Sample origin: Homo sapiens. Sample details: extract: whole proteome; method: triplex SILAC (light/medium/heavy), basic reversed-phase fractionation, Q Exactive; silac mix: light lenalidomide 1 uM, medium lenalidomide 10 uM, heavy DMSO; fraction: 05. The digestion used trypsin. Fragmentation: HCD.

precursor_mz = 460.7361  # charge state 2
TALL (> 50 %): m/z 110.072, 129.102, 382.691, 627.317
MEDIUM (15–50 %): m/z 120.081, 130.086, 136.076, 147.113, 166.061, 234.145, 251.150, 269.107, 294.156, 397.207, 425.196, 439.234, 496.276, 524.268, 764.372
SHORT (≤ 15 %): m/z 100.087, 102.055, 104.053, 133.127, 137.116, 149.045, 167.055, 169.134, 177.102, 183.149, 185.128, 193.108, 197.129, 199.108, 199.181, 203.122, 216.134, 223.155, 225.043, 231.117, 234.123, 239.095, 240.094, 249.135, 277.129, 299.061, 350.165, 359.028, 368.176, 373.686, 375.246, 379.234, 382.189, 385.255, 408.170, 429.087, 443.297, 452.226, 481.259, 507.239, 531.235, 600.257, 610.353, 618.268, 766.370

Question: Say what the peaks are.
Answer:
mz,ion
104.053,immonium M
110.072,immonium H
129.102,a1
130.086,y1-17
136.076,immonium Y
147.113,y1
203.122,internal MV-28
216.134,y2-18
231.117,internal MV
234.145,y2
269.107,internal HM
294.156,b2
368.176,internal HMV
373.686,y6-18^2
382.691,y6^2
397.207,y3
425.196,b3
452.226,prec-17^2
496.276,y4
524.268,b4
531.235,internal HMVY
627.317,y5
764.372,y6

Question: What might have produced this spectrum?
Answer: [Carbamyl]-IHMVYSK - 99%

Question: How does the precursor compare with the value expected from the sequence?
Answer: m/z (calc) = 460.7366; error = -1.0 ppm.

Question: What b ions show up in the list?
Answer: b2, b3 and b4.

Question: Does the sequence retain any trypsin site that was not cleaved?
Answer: None present.